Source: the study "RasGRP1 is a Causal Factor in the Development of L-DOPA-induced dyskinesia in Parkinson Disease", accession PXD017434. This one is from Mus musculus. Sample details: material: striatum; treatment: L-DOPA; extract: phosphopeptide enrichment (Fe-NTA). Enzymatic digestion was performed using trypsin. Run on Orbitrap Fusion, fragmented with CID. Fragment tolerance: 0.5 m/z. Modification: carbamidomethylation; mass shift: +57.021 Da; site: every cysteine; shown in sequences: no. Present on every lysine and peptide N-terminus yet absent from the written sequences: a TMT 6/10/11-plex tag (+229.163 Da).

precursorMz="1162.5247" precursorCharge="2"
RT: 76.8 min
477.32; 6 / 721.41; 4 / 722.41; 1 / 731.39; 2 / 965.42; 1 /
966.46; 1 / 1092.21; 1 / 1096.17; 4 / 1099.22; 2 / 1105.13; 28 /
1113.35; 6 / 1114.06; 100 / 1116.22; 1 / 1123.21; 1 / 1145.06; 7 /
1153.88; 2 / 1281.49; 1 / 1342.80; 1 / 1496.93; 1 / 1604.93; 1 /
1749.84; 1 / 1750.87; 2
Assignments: y2 +TK 477.32, y4 +ED 721.41, y6 +ED 965.42, b5-H3PO4 731.39, b14-H3PO4 1749.84, y4 13C 722.41
Sequence: ESSES[Phospho]TNTTIEDEDTK [doubtful]; ES[Phospho]SESTNTTIEDEDTK [doubtful]; ESS[Phospho]ESTNTTIEDEDTK [doubtful]; ESSESTNT[Phospho]TIEDEDTK [doubtful]
The site of the modification is ambiguous.